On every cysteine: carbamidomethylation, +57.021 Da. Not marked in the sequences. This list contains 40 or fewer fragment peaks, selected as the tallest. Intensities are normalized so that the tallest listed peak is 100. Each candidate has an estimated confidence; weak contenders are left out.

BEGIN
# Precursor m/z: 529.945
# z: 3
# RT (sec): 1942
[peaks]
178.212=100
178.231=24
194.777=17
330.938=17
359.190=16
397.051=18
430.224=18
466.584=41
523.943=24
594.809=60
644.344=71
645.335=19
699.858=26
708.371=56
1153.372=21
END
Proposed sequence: ATQVSK[GG]GIRDNER, probability 90%
Modifications: a diglycine remnant of ubiquitin on K6
Calculated monoisotopic mass: 1586.8125 Da
Matched intensity: 49%
Backbone bonds with an ion: 4 of 12
Observed mass: 1586.813 Da
Order taken from the database: A1-T2, S5-K6, G7-R13
Explained peaks: 430.224 [y7++], 523.943 [prec-H2O+++], 594.809 [y9++], 644.344 [y10++], 699.858 [y11-NH3++], 708.371 [y11++]

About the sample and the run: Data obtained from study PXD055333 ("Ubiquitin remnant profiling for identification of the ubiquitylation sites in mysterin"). Species of origin: Homo sapiens. Sample details: strain: HEK293T; material: cells; genotype: mysterin RING finger and ATPase mutant (H4014N/K2426A/K2775A) overexpression; extract: K-ε-GG ubiquitin remnant peptide enrichment. Digestion enzyme: trypsin. Fragmentation was carried out by HCD, with Orbitrap Fusion Lumos as the instrument.